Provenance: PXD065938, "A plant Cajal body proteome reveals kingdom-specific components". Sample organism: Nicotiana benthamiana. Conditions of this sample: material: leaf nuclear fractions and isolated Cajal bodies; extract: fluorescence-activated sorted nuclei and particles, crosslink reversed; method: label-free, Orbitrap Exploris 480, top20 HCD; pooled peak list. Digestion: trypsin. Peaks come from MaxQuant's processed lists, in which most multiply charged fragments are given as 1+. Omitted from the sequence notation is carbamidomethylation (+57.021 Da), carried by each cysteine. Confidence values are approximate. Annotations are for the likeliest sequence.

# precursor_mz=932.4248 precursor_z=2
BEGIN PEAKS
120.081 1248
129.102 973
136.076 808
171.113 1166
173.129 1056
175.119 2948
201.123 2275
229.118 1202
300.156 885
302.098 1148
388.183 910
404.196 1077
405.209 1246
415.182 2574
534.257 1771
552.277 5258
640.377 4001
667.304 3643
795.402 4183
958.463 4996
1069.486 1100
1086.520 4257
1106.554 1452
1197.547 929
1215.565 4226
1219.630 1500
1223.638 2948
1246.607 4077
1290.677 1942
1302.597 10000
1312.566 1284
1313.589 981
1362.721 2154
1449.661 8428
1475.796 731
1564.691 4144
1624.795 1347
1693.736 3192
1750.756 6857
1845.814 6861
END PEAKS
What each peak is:
y1 +R: 175.12
y3 +TE: 405.21
y4 +F: 552.28
y5 +D: 667.30
y6 +K: 795.40
y7 +Y: 958.46
y8 +Q: 1086.52
y9 +E: 1215.57
y10 +S: 1302.60
y11 +F: 1449.66
y12 +D: 1564.69
y13 +E: 1693.74
y14 +G: 1750.76
b2 +LG: 171.11
b3 +E: 300.16
b4 +D: 415.18
b10: 1197.55
b11 +D: 1312.57
y3-NH3: 388.18
y8-NH3: 1069.49
int(GED): 302.10
imm. F: 120.08
imm. Y: 136.08
Call: LGEDFSEQYKDFTER
Confidence: 99%
Other contenders: none
Mods: none; Elemental formula: C82H118N20O30; Theoretical neutral mass: 1862.8323 Da; Error: +1.5 ppm; Intensity explained: 67%; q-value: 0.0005; Observed mass: 1862.835 Da; Order taken from the database: T13-E14